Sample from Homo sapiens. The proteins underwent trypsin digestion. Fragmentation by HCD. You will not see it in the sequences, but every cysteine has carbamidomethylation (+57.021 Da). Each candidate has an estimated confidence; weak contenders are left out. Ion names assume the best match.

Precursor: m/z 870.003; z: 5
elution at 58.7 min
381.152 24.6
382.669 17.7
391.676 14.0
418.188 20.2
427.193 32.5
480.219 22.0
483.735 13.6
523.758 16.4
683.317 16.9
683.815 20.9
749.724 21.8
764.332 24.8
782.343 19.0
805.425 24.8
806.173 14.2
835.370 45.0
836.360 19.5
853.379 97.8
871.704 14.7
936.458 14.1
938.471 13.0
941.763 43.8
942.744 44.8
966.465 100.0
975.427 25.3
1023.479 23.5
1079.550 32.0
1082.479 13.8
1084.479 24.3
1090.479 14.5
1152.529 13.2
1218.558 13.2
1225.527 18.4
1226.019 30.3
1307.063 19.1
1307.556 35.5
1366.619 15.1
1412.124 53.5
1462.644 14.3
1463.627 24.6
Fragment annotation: b(9) 966.47; b(8) 853.38; y(24)²⁺ 1412.12; b(8)-H2O 835.37; y(22)²⁺ M+1 1307.56; b(8)²⁺ 427.19; b(10) 1079.55; y(21)²⁺ M+1 1226.02; y(25)³⁺ 975.43; b(7)-H2O 764.33; b(3) 381.15; y(12)-NH3 1463.63; b(4) 480.22; y(11)²⁺ M+1 683.82; b(8)-H2O²⁺ 418.19; b(8)-NH3 836.36; y(22)²⁺ 1307.06; b(7) 782.34; y(21)²⁺ 1225.53; b(7)-H2O²⁺ 382.67; y(11)²⁺ 683.32; y(8)²⁺ 523.76; y(22)³⁺ 871.70; y(25)²⁺ 1462.64; b(7)²⁺ 391.68; b(9)²⁺ 483.74; y(10) 1218.56; a(9) 938.47
Putative IDs:
#1 DHQVSNTALLNTQTPIYGTEHNSENTDFGDSGRLYYCK (90%)
Formula: C185H277N53O67S
Monoisotopic mass: 4344.9618 Da
Bond coverage: 13 of 37
Taxon: Homo sapiens
Residues the ladder does not order: D1-Q3, S5-T7, N11-Q13, P15-I16, G18-D27, G29-D30, S31-K38